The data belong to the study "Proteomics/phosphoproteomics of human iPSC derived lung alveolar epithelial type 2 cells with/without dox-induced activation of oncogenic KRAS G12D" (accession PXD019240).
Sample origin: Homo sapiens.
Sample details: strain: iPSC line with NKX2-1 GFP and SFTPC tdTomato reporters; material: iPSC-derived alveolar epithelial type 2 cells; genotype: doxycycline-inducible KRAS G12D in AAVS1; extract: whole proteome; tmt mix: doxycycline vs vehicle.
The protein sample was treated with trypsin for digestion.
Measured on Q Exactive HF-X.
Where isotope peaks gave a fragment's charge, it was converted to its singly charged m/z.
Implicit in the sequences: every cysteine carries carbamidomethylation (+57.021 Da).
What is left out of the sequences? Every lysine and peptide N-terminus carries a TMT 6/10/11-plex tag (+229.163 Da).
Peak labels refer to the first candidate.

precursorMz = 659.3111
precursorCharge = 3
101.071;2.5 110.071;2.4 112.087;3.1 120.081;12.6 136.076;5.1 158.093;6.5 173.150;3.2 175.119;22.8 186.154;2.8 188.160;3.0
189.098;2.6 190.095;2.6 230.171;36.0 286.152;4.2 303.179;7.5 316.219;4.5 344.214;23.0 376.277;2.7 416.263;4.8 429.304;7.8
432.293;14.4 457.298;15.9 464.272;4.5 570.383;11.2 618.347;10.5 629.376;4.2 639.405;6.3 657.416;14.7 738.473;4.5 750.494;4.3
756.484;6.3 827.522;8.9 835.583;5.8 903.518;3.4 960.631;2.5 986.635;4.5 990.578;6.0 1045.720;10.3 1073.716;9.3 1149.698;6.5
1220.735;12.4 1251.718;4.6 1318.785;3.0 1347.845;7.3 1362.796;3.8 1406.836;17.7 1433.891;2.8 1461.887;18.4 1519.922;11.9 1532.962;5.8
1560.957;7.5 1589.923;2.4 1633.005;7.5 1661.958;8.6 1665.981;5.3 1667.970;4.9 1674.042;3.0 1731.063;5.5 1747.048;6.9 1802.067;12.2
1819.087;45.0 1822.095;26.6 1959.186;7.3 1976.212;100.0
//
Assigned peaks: {"175.119": "y1 +R", "464.272": "b2 +SF", "618.347": "b4 +PG", "158.093": "y1-NH3", "101.071": "imm. Q", "112.087": "imm. R-NH3", "120.081": "imm. F", "230.171": "intact tag"}
Proposed sequence: SFPGFQAFCETQGDR
Assignment confidence: uncertain
Other candidates: nothing close
Observed mass: 1974.911 Da